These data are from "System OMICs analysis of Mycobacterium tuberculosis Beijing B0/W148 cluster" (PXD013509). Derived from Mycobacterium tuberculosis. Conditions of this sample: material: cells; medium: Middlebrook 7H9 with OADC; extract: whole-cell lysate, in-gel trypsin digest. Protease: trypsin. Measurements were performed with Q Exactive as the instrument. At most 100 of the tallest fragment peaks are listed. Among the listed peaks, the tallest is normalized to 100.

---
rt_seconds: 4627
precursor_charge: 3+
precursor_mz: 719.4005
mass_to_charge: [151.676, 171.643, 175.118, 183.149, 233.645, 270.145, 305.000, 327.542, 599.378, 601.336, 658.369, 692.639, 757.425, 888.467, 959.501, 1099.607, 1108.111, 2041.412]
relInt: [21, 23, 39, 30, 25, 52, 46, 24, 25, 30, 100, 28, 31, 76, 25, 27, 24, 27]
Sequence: TPAVTSFIAPLVAMVGGGQLAR, fairly confident, 90%
Elemental formula: C97H162N26O27S | Monoisotopic mass: 2155.1823 Da | Cleavages seen: 7 of 21 | Protein: N5-carboxyaminoimidazole ribonucleotide synthase (purK, P9WHL9) | Protein positions: 9-30 | Observed mass: 2155.180 Da | Order not shown by the fragments: T1-A3, V4-A9, P10-V12, A13-M14, G17-A21
Peak annotations: 658.369 = y7; 888.467 = b9; 270.145 = b3; 175.118 = y1; 757.425 = y8; 601.336 = y6; 959.501 = y10